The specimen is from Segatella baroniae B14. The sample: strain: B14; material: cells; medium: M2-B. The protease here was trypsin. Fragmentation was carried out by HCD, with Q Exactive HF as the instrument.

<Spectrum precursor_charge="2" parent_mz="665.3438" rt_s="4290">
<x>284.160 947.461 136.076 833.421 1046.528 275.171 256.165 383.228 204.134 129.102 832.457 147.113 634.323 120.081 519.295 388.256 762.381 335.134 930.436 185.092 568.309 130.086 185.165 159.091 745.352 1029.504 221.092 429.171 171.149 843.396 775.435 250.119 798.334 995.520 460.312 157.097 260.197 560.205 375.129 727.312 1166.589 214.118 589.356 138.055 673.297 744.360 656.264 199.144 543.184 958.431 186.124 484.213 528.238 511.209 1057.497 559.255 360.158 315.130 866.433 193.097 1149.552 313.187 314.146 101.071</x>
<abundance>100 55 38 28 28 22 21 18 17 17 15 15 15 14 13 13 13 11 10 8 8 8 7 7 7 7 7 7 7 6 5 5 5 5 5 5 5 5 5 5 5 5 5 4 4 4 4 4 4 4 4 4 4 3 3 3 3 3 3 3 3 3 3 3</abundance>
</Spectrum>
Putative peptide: [Formyl]-GVVVNAQDMLAGK
Confidence: probable
Chemical formula: C56H96N16O19S
Theoretical neutral mass: 1328.6758 Da
Precursor mass error: -2.1 ppm
Intensity explained: 69%
Bonds covered: 11 of 12
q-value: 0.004
From protein: Outer membrane protein (PBR_0332, D8DXY3)
Residues: 135-147
Species: Segatella baroniae
Observed mass: 1328.673 Da
Order not shown by the fragments: G1-V2
Marked peaks:
101.071 → imm. Q
129.102 → y1-H2O
130.086 → y1-NH3
147.113 → y1
157.097 → a2
171.149 → internal VV-CO
185.092 → b2
186.124 → y2-H2O
199.144 → internal VV
204.134 → y2
214.118 → internal VN
256.165 → a3
275.171 → y3
284.160 → b3
313.187 → internal VVN
314.146 → internal NAQ
315.130 → internal AQD
360.158 → internal DML
383.228 → b4
388.256 → y4
429.171 → internal NAQD
519.295 → y5
568.309 → b6
634.323 → y6
745.352 → y7-NH3
762.381 → y7
833.421 → y8
930.436 → y9-NH3
947.461 → y9
1029.504 → y10-NH3
1046.528 → y10